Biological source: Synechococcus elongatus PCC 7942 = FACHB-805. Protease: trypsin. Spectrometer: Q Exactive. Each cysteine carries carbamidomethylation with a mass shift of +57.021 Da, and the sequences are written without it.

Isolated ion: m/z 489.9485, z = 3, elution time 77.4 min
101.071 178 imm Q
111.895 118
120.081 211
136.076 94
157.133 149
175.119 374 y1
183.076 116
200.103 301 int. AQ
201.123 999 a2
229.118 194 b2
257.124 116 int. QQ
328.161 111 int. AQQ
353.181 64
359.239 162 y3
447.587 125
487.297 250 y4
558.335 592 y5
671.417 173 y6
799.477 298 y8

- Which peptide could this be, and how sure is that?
  DIAQQLGAIAQALR
Conf.: very strong, 99%
Alternatives: none in contention

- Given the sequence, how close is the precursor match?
  The m/z should be 489.9475 in theory, so the error is +2.1 ppm.